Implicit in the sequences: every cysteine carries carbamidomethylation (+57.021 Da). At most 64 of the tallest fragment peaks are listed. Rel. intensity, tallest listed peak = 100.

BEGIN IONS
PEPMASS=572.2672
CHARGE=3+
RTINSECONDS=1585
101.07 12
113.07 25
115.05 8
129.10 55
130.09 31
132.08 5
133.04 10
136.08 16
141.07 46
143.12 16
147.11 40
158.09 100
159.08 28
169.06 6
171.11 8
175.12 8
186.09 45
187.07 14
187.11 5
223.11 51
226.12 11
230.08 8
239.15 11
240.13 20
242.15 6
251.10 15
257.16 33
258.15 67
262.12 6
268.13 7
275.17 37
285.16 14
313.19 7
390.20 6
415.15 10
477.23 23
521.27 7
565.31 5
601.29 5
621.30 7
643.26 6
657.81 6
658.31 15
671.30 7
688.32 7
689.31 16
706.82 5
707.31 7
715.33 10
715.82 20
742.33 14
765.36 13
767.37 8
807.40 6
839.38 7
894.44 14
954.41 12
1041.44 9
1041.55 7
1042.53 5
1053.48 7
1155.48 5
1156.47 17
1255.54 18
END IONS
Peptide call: NAVDNCPRVPN[+0.9840]SDQK (95%)
Modified residues: deamidation on N11 | Theoretical neutral mass: 1713.7740 Da | Precursor mass error: +3.3 ppm | Bonds covered: 10 of 14 | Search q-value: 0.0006 | Measured neutral mass: 1713.780 Da | Residues the ladder does not order: N1-A2, P7-V9, P10-N11
Fragment ions: 147.11 y1 +K; 275.17 y2 +Q; 390.20 y3 +D; 477.23 y4 +S; 689.31 y6 +PN[+0.9840]; 1041.55 y9 +PRV; 521.27 y9++; 601.29 y10++ +C; 658.31 y11++ +N; 715.82 y12++ +D; 765.36 y13++ +V; 186.09 b2 +NA; 285.16 b3 +V; 129.10 y1-H2O; 130.09 y1-NH3; 258.15 y2-NH3; 671.30 y6-H2O; 706.82 y12-H2O++; 707.31 y12-NH3++; 169.06 b2-NH3; 268.13 b3-NH3; 158.09 a2; 257.16 a3; 143.12 AV-CO internal; 171.11 AV internal; 230.08 DN internal; 415.15 PN[+0.9840]SD internal; 565.31 PRVPN[+0.9840] internal; 101.07 Imm-Q; 133.04 Imm-C(cam)

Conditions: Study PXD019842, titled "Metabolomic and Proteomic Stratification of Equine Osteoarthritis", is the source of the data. Derived from Equus caballus. Sample conditions: material: synovial fluid; extract: ProteoMiner depleted. The sample was digested using trypsin. Run on Q Exactive.